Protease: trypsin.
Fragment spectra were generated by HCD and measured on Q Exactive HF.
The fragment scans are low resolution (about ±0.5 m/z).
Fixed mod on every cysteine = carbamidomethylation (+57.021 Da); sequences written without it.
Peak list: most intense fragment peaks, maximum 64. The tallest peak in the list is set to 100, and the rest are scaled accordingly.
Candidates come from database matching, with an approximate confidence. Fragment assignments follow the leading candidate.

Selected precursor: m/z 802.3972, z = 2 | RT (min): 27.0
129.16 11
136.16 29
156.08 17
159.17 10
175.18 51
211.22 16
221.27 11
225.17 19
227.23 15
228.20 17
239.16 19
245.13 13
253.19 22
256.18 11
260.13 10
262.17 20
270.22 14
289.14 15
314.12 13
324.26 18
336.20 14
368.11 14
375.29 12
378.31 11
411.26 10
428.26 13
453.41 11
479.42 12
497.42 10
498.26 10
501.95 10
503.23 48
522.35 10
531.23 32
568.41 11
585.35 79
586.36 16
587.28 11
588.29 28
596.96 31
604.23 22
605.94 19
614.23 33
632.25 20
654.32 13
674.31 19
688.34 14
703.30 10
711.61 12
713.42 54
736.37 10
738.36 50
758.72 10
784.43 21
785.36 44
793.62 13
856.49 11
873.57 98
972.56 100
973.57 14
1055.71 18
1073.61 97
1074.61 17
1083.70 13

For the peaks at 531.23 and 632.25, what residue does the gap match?
That is a gap of 101.02, so it matches threonine (T) (residue mass 101.05).

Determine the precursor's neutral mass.
The m/z less the proton mass (1.00728), all multiplied by 2, is 1602.780 Da.

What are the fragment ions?
y8 972.56, y7 873.57, y9 1073.61, y5 585.35, y6 713.42, y1 175.18, a4 503.23, b5-18 614.23, b4 531.23, y10-18^2 596.96, a5 604.23, b5 632.25, y2 262.17, y10^2 605.94, y9+i 1074.61, y5+i 586.36, y8+i 973.57, y2-17 245.13, precursor-18^2 793.62, y3 375.29, y7-17 856.49, a6 703.30

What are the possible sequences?
YDDHTVCKPLISR
ID confidence: 0.99
Also possible: none close

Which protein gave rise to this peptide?
Inositol hexakisphosphate kinase 1 (IP6K1, Q92551), residues 42 to 54.

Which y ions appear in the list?
y1, y2, y3, y5, y6, y7, y8, y9 and y10.

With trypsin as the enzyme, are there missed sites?
No missed sites.